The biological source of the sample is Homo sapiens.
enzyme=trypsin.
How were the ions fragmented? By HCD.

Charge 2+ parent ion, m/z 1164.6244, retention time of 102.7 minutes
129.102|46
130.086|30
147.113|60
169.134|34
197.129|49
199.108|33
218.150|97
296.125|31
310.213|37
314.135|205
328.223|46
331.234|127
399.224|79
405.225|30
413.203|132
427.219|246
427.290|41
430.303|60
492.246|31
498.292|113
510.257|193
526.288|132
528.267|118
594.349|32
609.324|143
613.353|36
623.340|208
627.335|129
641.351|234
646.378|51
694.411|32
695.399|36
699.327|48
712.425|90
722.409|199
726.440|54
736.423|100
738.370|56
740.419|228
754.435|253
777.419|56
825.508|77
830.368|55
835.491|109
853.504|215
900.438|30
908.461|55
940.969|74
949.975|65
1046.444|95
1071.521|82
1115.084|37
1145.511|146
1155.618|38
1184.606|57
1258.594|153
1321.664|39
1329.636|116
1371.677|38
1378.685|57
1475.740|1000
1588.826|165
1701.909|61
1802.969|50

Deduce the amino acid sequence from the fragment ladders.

Precursor (2+) at m/z 1164.6244: neutral mass 2327.234 Da.

The y series goes from the C-terminus, and its starting value is water plus a proton (19.018):
y1 147.113: +128.095 = K
y2 218.150: +71.037 = A
y3 331.234: +113.084 = L/I
y4 430.303: +99.069 = V
y6 646.378: +216.075 = possibly D + T, or E + S
y7 777.419: +131.041 = M
y8 908.461: +131.042 = M
y9 1071.521: +163.060 = Y
y10 1184.606: +113.085 = L/I
y11 1321.664: +137.058 = H
y12 1378.685: +57.021 = G
y13 1475.740: +97.055 = P
y14 1588.826: +113.086 = L/I
y15 1701.909: +113.083 = L/I
y16 1802.969: +101.060 = T
What remains between the final y ion and the whole peptide (MH+)? 525.27 = an open gap

b ladder, starting at 1.007 for a proton, read from the N-terminus:
b2 197.129: +196.122 = possibly P + V
b4 413.203: +216.074 = possibly D + T, or E + S
b5 526.288: +113.085 = L/I
b6 627.335: +101.047 = T
b7 740.419: +113.084 = L/I
b8 853.504: +113.085 = L/I

These singly charged ions give only part of the sequence: (196.122 Da)(216.074 Da)LTLLPGHLYMM(216.075 Da)VLAK. Read L as L or I.

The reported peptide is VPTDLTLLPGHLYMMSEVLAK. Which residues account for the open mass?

- VP: calculated 196.121, observed 196.122
- TD: calculated 216.075, observed 216.074
- SE: calculated 216.075, observed 216.075
The whole peptide comes to 2327.227 Da, against 2327.234 measured.

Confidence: 0.99
Peak assignments: 147.113 = y1 +K, 218.150 = y2 +A, 331.234 = y3 +L, 430.303 = y4 +V, 646.378 = y6 +SE, 777.419 = y7 +M, 908.461 = y8 +M, 1071.521 = y9 +Y, 1184.606 = y10 +L, 1321.664 = y11 +H, 1378.685 = y12 +G, 1475.740 = y13 +P, 738.370 = y13²⁺, 1588.826 = y14 +L, 1701.909 = y15 +L, 1802.969 = y16 +T, 1115.084 = y20²⁺, 197.129 = b2 +VP, 413.203 = b4 +TD, 526.288 = b5 +L, 627.335 = b6 +T, 740.419 = b7 +L, 853.504 = b8 +L, 949.975 = b17²⁺, 129.102 = y1-H2O, 130.086 = y1-NH3, 609.324 = b6-H2O, 722.409 = b7-H2O, 835.491 = b8-H2O, 940.969 = b17-H2O²⁺, 169.134 = a2, 498.292 = a5, 712.425 = a7, 825.508 = a8, 1155.618 = parent-H2O²⁺, 199.108 = internal PT, 296.125 = internal PTD-H2O, 310.213 = internal LTL-H2O, 314.135 = internal PTD, 328.223 = internal LTL, 405.225 = internal LPGH, 427.219 = internal PTDL, 528.267 = internal PTDLT, 641.351 = internal PTDLTL, 699.327 = internal PGHLYM